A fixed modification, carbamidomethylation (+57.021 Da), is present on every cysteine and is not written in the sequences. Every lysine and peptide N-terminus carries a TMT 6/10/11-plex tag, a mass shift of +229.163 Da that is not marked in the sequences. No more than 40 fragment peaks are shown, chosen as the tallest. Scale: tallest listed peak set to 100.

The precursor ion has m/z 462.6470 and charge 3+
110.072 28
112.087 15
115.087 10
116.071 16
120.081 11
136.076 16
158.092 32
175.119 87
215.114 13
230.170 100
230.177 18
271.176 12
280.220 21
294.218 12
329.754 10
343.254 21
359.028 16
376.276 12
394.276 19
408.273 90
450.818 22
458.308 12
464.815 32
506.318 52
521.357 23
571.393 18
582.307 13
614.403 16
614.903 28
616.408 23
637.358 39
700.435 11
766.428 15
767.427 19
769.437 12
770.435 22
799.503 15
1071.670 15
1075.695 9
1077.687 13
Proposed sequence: KVEIIIGR (confidence 99%)
Elemental formula: C58[13C]8H118N14[15N]2O15
Calculated monoisotopic mass: 1384.9172 Da
Error: +1.4 ppm
Matched intensity: 47%
Source protein: Mucosa-associated lymphoid tissue lymphoma translocation protein 1 (MALT1, Q9UDY8)
Taxon: Homo sapiens
Observed mass: 1384.919 Da
Order taken from the database: I6-G7
Interpreted peaks: {"230.170": "intact tag", "408.273": "b3++", "175.119": "y1", "464.815": "b4++", "158.092": "y1-NH3", "521.357": "b5++", "571.393": "y5", "112.087": "R-NH3 immonium", "799.503": "y7", "215.114": "y2-NH3", "294.218": "b1++", "458.308": "y4", "700.435": "y6"}

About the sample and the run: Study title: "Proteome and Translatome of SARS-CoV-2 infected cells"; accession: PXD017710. The origin of the sample is Homo sapiens. Sample conditions: run type: fraction series; material: cells; fraction: 7. Protease used: trypsin. Spectra were acquired by HCD fragmentation; the instrument was Q Exactive HF.